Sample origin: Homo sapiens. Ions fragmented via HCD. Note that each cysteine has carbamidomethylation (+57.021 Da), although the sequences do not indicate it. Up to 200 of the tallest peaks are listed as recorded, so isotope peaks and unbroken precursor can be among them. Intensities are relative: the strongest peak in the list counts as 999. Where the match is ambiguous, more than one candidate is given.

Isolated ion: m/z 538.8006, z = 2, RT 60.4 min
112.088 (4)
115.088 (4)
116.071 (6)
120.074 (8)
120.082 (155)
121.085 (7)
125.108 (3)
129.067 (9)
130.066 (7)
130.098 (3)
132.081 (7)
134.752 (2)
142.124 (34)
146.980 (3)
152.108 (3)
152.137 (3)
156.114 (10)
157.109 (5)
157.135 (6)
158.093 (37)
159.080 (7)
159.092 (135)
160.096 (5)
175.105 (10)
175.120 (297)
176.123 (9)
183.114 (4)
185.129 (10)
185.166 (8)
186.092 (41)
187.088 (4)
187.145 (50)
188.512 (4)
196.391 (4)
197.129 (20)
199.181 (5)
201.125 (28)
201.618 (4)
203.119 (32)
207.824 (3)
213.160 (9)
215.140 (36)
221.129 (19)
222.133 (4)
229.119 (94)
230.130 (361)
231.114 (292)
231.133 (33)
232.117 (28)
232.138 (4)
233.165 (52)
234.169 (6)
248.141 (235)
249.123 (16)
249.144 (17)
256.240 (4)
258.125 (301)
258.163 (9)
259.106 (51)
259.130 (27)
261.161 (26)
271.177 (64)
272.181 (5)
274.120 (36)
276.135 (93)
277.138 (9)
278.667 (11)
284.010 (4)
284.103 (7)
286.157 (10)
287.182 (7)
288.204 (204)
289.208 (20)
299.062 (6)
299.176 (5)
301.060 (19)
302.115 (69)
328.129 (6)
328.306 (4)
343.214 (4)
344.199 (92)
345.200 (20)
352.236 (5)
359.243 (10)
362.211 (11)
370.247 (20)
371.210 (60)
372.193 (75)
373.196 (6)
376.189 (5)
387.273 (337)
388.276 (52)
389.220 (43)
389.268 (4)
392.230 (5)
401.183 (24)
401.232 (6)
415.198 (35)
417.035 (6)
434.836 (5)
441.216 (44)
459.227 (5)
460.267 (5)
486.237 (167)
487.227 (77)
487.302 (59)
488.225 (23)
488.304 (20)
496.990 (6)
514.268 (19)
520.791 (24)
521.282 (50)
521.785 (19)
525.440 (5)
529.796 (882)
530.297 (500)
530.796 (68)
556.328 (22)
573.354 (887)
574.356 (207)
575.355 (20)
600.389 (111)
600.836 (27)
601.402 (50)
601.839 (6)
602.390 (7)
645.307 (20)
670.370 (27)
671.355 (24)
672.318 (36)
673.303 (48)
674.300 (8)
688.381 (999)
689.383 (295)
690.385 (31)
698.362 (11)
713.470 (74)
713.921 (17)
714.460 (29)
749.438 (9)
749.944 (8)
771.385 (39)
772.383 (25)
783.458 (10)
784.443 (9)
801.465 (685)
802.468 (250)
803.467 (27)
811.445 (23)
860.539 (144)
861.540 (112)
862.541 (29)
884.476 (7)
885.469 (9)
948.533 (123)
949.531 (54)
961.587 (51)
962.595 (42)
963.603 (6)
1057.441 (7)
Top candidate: QFIDWVLR
ID confidence: 0.99
Mods: none
Elemental formula: C52H77N13O12
Theoretical neutral mass: 1075.5815 Da
Protein match: Urea transporter 2 (SLC14A2, Q15849)
Residues whose order the peaks leave open: none
Fragment matches: 112.088 immonium R-NH3, 120.082 immonium F, 121.085 immonium F M+1, 157.109 y1-H2O, 158.093 y1-NH3, 159.092 immonium W, 160.096 immonium W M+1, 175.120 y1, 176.123 y1 M+1, 185.166 internal VL-CO, 201.125 internal ID-CO, 213.160 internal VL, 229.119 internal ID, 233.165 internal FI-CO, 234.169 internal FI-CO M+1, 248.141 a2, 249.144 a2 M+1, 258.125 b2-H2O, 258.163 internal WV-CO, 259.106 b2-NH3, 259.130 b2-H2O M+1, 261.161 internal FI, 271.177 y2-NH3, 272.181 y2-NH3 M+1, 274.120 internal DW-CO, 276.135 b2, 277.138 b2 M+1, 278.667 y4-NH3^2, 286.157 internal WV, 287.182 y4^2, 288.204 y2, 289.208 y2 M+1, 302.115 internal DW, 370.247 y3-NH3, 371.210 b3-H2O, 372.193 b3-NH3, 373.196 b3-NH3 M+1, 376.189 internal FID, 387.273 y3, 388.276 y3 M+1, 389.220 b3, 392.230 y6-H2O^2, 401.183 internal DWV, 401.232 y6^2, 415.198 internal IDW, 486.237 b4-H2O, 514.268 internal IDWV, 529.796 parent-H2O^2, 530.297 parent-H2O^2 M+1, 530.796 parent-H2O^2 M+2, 556.328 y4-NH3, 573.354 y4, 574.356 y4 M+1, 575.355 y4 M+2, 670.370 y5-H2O, 671.355 y5-NH3, 672.318 b5-H2O, 673.303 b5-NH3, 688.381 y5, 689.383 y5 M+1, 690.385 y5 M+2, 771.385 b6-H2O, 772.383 b6-H2O M+1, 783.458 y6-H2O, 784.443 y6-NH3, 801.465 y6, 802.468 y6 M+1, 803.467 y6 M+2, 884.476 b7-H2O, 948.533 y7, 949.531 y7 M+1